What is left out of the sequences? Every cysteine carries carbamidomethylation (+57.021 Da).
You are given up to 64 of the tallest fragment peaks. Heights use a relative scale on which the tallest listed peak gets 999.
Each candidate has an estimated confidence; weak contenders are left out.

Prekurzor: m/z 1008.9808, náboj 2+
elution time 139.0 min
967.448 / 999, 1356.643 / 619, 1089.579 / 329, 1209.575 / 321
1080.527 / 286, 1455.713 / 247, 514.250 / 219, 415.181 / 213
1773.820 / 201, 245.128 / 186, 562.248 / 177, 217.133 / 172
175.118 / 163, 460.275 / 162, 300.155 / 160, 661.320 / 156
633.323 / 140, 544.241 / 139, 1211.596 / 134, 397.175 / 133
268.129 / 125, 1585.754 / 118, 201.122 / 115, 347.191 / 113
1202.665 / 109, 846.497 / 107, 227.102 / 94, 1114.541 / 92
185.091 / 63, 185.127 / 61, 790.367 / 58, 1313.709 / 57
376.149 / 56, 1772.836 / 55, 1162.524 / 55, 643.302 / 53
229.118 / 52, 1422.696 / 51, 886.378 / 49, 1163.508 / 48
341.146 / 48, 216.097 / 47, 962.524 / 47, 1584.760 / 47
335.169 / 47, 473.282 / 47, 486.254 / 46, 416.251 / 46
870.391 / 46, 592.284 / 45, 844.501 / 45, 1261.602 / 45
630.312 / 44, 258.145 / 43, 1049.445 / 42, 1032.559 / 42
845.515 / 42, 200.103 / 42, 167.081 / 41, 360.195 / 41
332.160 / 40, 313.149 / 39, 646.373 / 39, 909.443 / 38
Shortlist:
- FPSTEVFELPFMMTNAR: secure, 99%
Molecular formula: C92H137N21O26S2 | Monoisotopic mass: 2015.9485 Da | Bonds covered: 12 of 16 | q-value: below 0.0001 | Precursor neutral mass: 2015.947 Da | Order not fixed by the main ion series: F1-P2, F11-M12, M13-T14, N15-A16
Fragment ions:
967.448 / 999 <y8>, 1356.643 / 619 <y11>, 1089.579 / 329 <?>, 1209.575 / 321 <y10>
1080.527 / 286 <y9>, 1455.713 / 247 <y12>, 514.250 / 219 <PSTEV internal>, 415.181 / 213 <PSTE internal>
1773.820 / 201 <?>, 245.128 / 186 <b2>, 562.248 / 177 <b5>, 217.133 / 172 <a2>
175.118 / 163 <y1>, 460.275 / 162 <?>, 300.155 / 160 <?>, 661.320 / 156 <b6>
633.323 / 140 <a6>, 544.241 / 139 <b5-H2O>, 1211.596 / 134 <?>, 397.175 / 133 <?>
268.129 / 125 <?>, 1585.754 / 118 <?>, 201.122 / 115 <?>, 347.191 / 113 <?>
1202.665 / 109 <?>, 846.497 / 107 <?>, 227.102 / 94 <?>, 1114.541 / 92 <?>
185.091 / 63 <PS internal>, 185.127 / 61 <?>, 790.367 / 58 <?>, 1313.709 / 57 <?>
376.149 / 56 <?>, 1772.836 / 55 <y15>, 1162.524 / 55 <?>, 643.302 / 53 <b6-H2O>
229.118 / 52 <?>, 1422.696 / 51 <?>, 886.378 / 49 <?>, 1163.508 / 48 <?>
341.146 / 48 <?>, 216.097 / 47 <TN internal>, 962.524 / 47 <?>, 1584.760 / 47 <y13>
335.169 / 47 <?>, 473.282 / 47 <?>, 486.254 / 46 <?>, 416.251 / 46 <?>
870.391 / 46 <y7>, 592.284 / 45 <y5>, 844.501 / 45 <?>, 1261.602 / 45 <?>
630.312 / 44 <?>, 258.145 / 43 <?>, 1049.445 / 42 <?>, 1032.559 / 42 <?>
845.515 / 42 <?>, 200.103 / 42 <?>, 167.081 / 41 <PS-H2O internal>, 360.195 / 41 <y3>
332.160 / 40 <b3>, 313.149 / 39 <?>, 646.373 / 39 <?>, 909.443 / 38 <?>
Looks chimeric with: VEGPEGTSEYLVTGGFAQIGADSLSVLAEK, charge 3, m/z 1008.84; its peaks: 229.118 [b2]; 347.191 [y3]; 460.275 [y4]; 646.373 [y6]; 846.497 [y8]; 886.378 [b9]; 1032.559 [y10]; 1049.445 [b10]; 1089.579 [y11]; 1162.524 [b11]; 1202.665 [y12]; 1261.602 [b12]

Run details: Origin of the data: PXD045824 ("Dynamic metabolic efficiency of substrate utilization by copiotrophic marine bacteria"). The study covers Alteromonas macleodii and Ruegeria pomeroyi DSS-3. Conditions of this sample: strain: DSS-3; material: cells; medium: acetate. Digested with trypsin. These spectra were measured on Orbitrap Fusion.